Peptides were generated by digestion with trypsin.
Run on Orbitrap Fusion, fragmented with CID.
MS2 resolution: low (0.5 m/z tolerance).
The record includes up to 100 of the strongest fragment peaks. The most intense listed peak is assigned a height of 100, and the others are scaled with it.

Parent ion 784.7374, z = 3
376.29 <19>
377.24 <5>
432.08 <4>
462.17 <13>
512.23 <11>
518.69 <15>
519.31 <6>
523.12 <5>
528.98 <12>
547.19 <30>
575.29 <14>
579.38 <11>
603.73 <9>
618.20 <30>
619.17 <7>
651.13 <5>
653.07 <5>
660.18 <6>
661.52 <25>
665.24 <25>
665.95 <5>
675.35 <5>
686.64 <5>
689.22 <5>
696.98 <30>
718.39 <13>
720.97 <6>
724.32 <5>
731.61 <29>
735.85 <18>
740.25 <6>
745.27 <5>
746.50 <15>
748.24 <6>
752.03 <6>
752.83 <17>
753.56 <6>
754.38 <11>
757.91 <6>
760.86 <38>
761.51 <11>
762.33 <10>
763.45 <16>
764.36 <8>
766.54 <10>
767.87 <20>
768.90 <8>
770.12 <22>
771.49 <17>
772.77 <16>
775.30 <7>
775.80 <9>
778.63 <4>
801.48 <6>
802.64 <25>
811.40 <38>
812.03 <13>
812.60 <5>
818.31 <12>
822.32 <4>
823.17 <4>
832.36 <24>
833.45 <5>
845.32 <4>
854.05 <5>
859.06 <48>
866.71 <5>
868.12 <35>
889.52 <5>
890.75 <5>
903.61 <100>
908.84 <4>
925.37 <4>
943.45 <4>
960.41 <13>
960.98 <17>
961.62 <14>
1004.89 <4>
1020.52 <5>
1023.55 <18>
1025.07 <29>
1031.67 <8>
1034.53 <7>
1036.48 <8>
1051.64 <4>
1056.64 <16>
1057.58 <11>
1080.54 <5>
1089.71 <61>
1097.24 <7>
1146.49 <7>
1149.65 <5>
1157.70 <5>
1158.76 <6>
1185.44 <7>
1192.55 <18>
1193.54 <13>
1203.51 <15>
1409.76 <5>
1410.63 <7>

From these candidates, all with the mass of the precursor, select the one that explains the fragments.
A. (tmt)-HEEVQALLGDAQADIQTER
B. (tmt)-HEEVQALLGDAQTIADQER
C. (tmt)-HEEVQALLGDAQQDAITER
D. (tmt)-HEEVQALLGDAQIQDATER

(tmt)-HEEVQALLGDAQTIADQER (B).

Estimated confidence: 99%
Peak identities:
- y3, 432.08
- b6++, 462.17
- b7++, 518.69
- y4, 547.19
- b8++, 575.29
- b9++, 603.73
- y5, 618.20
- y5 13C, 619.17
- b10++, 661.52
- b11++, 696.98
- b4, 724.32
- b12++, 760.86
- b13++, 811.40
- y7, 832.36
- y7 13C, 833.45
- b14-H2O++, 859.06
- b14++, 868.12
- b15++, 903.61
- y8, 960.41
- b16++, 960.98
- b17++, 1025.07
- b7, 1036.48
- b18++, 1089.71
- y10, 1146.49
- b8, 1149.65
- y11, 1203.51